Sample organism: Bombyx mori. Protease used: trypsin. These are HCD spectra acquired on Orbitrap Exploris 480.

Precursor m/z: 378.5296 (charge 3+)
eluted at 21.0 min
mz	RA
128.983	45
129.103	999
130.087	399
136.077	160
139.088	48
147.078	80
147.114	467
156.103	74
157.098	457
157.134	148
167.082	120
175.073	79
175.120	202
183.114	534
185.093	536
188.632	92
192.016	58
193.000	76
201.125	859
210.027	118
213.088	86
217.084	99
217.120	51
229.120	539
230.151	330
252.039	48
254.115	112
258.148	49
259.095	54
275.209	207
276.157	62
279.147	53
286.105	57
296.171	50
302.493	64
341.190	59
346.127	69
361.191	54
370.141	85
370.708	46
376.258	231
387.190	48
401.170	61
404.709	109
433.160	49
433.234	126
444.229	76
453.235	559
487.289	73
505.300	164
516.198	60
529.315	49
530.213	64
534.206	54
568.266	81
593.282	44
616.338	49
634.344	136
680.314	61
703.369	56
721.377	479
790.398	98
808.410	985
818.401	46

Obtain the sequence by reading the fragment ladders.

Neutral mass 1132.567 Da (precursor m/z 378.5296, 3+).

y ladder, starting at 19.018 for water plus a proton, read from the C-terminus:
y1 147.114: +128.096 = K
y2 275.209: +128.095 = K
y3 376.258: +101.049 = T
y4 505.300: +129.042 = E
y5 634.344: +129.044 = E
y6 721.377: +87.033 = S
y7 808.410: +87.033 = S
Taking the last y ion from MH+ leaves 325.16 = an unread stretch

Putting the steps together: [325.16 Da]SSEETKK. This is not a full sequence.

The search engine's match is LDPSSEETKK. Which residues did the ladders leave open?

325.16: LDP, 325.164 by calculation
Peptide mass: 1132.561 Da (calculated).

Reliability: very strong, 99%
Fragment matches:
- 147.114: y1
- 275.209: y2
- 376.258: y3
- 188.632: y3++
- 505.300: y4
- 634.344: y5
- 721.377: y6
- 361.191: y6++
- 808.410: y7
- 404.709: y7++
- 453.235: y8++
- 302.493: y8+++
- 229.120: b2
- 129.103: y1-H2O
- 130.087: y1-NH3
- 487.289: y4-H2O
- 616.338: y5-H2O
- 703.369: y6-H2O
- 790.398: y7-H2O
- 444.229: y8-H2O++
- 201.125: a2
- 147.078: SS-CO internal
- 157.098: PS-CO internal
- 167.082: PS-H2O internal
- 175.073: SS internal
- 185.093: PS internal
- 213.088: DP internal
- 217.084: SE internal
- 230.151: TK internal
- 259.095: EE internal
- 346.127: SEE internal
- 401.170: PSSE internal
- 433.160: SSEE internal
- 530.213: PSSEE internal